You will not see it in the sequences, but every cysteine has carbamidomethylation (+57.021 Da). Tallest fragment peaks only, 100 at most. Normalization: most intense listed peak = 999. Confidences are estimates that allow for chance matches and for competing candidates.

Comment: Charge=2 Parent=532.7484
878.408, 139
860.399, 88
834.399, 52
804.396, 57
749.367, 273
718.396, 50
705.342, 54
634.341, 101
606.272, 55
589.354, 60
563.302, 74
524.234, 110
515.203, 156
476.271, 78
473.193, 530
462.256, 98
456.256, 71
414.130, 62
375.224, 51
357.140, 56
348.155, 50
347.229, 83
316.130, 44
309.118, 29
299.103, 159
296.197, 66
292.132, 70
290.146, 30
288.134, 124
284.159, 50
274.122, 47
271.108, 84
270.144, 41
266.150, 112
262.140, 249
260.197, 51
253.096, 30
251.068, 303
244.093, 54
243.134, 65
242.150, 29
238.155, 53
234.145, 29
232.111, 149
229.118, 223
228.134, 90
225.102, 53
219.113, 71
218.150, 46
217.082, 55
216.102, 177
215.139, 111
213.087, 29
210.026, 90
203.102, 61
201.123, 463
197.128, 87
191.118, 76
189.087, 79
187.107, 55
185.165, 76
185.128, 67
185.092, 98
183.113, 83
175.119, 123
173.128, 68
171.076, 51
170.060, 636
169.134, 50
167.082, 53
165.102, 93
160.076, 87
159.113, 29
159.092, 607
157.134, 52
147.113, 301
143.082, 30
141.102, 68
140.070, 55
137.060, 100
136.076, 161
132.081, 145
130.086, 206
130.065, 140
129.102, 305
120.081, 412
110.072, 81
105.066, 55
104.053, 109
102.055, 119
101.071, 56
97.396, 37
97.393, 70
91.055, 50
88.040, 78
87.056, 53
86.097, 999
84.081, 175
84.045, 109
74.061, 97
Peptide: WEDATSIDK
Reliability: 99%
Modifications: none; Elemental formula: C46H69N11O18; Monoisotopic mass: 1063.4822 Da; Intensity explained: 36%; Cleavages seen: 8 of 8; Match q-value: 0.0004; Protein match: alpha-L-fucosidase (PLOB_00035486, A0ABN8N2E1); Observed mass: 1063.482 Da; Order taken from the database: none
Fragment annotation: 86.097 imm(L/I), 159.092 imm(W), 129.102 y1-H2O, 147.113 y1, 749.367 y7, 262.140 y2, 130.086 y1-NH3, 84.081 imm(K-NH3), 878.408 y8, 288.134 a2, 102.055 imm(E), 524.234 precursor-NH3^2, 84.045 imm(E-H2O), 634.341 y6, 462.256 y4, 74.061 imm(T), 860.399 y8-H2O, 88.040 imm(D), 563.302 y5, 375.224 y3, 316.130 b2

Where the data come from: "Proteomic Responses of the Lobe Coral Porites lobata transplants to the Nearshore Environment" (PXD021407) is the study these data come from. The biological material was derived from Porites lobata. Coral host S9 fraction in 6 M urea, centrifuged to remove zooxanthellae; reduced, alkylated, trypsin-digested; nanoLC C18 (5-35% acetonitrile, 90 min) on Q Exactive, top-20 DDA, triplicate injections, QC every 5th injection. Sample conditions: material: coral fragment; extract: host S9 post-mitochondrial protein fraction, tryptic digest. Digestion was done with trypsin. Precursors were fragmented using HCD; instrument: Q Exactive.